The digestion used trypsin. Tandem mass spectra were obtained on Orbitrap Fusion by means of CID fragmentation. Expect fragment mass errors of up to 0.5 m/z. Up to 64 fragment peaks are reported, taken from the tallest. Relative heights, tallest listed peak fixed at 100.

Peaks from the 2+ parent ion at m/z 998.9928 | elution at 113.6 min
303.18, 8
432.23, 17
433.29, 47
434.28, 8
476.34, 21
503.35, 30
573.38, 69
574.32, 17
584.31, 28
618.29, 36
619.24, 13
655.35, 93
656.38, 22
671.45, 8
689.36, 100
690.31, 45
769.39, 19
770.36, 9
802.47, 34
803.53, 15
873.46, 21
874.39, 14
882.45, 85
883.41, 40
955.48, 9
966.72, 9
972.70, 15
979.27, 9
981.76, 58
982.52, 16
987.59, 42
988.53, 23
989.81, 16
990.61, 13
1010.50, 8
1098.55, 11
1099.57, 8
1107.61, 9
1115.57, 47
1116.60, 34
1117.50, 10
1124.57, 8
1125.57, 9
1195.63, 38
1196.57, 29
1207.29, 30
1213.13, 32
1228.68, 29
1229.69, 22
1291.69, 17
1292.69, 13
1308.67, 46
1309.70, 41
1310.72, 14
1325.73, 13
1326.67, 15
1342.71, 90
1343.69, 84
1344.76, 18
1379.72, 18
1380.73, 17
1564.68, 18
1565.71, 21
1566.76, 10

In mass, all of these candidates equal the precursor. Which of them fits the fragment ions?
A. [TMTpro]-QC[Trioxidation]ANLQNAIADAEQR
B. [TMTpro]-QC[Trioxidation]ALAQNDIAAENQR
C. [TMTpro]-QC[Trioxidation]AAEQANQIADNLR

Chosen: A ([TMTpro]-QC[Trioxidation]ANLQNAIADAEQR). b and y ions with a match: 24 for A, 11 for B and 6 for C.

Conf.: 90%
Identified fragments: 303.18 y_2, 432.23 y_3, 433.29 b_1, 434.28 b_1 isotope, 503.35 y_4, 584.31 b_2, 618.29 y_5, 619.24 y_5 isotope, 655.35 b_3, 656.38 b_3 isotope, 671.45 y_6-H2O, 689.36 y_6, 690.31 y_6 isotope, 769.39 b_4, 770.36 b_4 isotope, 802.47 y_7, 803.53 y_7 isotope, 873.46 y_8, 874.39 y_8 isotope, 882.45 b_5, 883.41 b_5 isotope, 987.59 y_9, 988.53 y_9 isotope, 1010.50 b_6, 1098.55 y_10-NH3, 1099.57 y_10-NH3 isotope, 1107.61 b_7-NH3, 1115.57 y_10, 1116.60 y_10 isotope, 1124.57 b_7, 1195.63 b_8, 1196.57 b_8 isotope, 1228.68 y_11, 1229.69 y_11 isotope, 1291.69 b_9-NH3, 1292.69 b_9-NH3 isotope, 1308.67 b_9, 1309.70 b_9 isotope, 1325.73 y_12-NH3, 1342.71 y_12, 1343.69 y_12 isotope, 1379.72 b_10, 1380.73 b_10 isotope, 1564.68 y_14, 1565.71 b_12, 1566.76 b_12 isotope